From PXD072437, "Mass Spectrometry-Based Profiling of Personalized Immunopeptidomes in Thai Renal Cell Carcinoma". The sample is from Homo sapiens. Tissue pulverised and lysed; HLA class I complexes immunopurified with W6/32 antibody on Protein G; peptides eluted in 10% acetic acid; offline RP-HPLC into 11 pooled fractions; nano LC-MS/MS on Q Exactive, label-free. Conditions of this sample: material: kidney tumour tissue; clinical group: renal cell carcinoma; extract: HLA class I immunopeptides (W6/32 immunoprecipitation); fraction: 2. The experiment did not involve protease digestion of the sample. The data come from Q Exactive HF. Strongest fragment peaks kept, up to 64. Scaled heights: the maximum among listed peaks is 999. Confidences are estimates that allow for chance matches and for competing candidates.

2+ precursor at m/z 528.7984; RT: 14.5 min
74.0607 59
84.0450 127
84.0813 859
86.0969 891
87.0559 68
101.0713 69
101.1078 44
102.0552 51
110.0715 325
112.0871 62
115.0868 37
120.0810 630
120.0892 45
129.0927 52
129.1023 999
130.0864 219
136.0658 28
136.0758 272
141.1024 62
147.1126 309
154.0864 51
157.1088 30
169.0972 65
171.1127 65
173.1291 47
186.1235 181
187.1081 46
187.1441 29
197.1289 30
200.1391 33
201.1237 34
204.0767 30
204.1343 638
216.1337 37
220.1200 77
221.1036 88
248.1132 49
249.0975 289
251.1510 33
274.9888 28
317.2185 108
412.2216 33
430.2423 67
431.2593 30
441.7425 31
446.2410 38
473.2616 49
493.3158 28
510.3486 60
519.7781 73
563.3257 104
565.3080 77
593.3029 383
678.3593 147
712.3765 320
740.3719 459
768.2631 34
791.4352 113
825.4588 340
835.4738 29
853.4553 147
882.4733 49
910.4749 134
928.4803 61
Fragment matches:
ion	m/z
y1	147.1126
y2	204.1343
y3	317.2185
b4	430.2423
b5	593.3029
b6	740.3719
b7	853.4553
b8	910.4749
y1-H2O	129.1023
y1-NH3	130.0864
y2-H2O	186.1235
y2-NH3	187.1081
y8-H2O	882.4733
y8-H2O++	441.7425
a5	565.3080
a6	712.3765
a7	825.4588
LG internal	171.1127
imm K-NH3	84.0813
imm L/I	86.0969
imm K	101.1078
imm R-NH3	112.0871
imm F	120.0810
imm Y	136.0758
Interpretation: RVSSYFLGK
Assignment confidence: good
Formula: C49H77N13O13
Share of listed intensity explained: 73%
Cleavages seen: 5 of 8
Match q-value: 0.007
Protein match: Broad substrate specificity ATP-binding cassette transporter ABCG2 (ABCG2, Q9UNQ0)
Residues: 465-473
Measured neutral mass: 1055.582 Da